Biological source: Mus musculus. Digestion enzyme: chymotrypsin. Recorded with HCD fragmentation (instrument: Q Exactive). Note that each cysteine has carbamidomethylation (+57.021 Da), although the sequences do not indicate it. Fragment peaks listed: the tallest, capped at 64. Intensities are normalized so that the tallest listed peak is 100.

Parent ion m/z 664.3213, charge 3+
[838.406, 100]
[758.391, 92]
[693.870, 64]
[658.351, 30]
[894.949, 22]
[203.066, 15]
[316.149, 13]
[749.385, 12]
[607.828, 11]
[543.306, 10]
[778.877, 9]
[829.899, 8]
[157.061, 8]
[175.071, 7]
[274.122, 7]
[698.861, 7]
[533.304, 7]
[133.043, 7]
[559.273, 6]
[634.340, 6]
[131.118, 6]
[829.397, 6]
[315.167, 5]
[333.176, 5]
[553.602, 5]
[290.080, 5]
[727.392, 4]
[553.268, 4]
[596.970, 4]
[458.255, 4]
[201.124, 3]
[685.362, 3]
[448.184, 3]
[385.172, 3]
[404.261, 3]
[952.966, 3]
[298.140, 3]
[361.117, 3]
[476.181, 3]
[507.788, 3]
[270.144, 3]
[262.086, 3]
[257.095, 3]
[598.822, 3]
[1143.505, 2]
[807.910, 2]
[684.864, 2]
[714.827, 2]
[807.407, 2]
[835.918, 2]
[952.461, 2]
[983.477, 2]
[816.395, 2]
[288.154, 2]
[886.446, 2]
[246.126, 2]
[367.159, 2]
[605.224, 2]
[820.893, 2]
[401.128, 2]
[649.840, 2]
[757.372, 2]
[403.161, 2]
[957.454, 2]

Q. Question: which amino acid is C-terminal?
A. Threonine, written T.

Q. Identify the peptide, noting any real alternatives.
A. SDLCEATEAVRPEERKT
Match confidence: confident, 99%

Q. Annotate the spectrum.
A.
838.406,y14(2+)
758.391,y13(2+)
693.870,y12(2+)
658.351,y11(2+)
894.949,y15(2+)
203.066,b2
316.149,b3
749.385,y13-H2O(2+)
607.828,y10(2+)
543.306,y9(2+)
829.899,y14-NH3(2+)
175.071,a2
274.122,internal-LC
533.304,y4
133.043,immonium C(cam)
559.273,y14(3+)
829.397,y14-H2O(2+)
290.080,internal-CE
596.970,y15(3+)
458.255,y7(2+)
685.362,y12-NH3(2+)
448.184,a4
404.261,y3
952.966,y16(2+) M+1
298.140,b3-H2O
361.117,internal-CEA
476.181,b4
507.788,y8(2+)
262.086,internal-CE-CO
598.822,y10-H2O(2+)
684.864,y12-H2O(2+)
952.461,y16(2+)
288.154,a3
246.126,internal-LC-CO
605.224,b5
649.840,y11-NH3(2+)
403.161,internal-LCE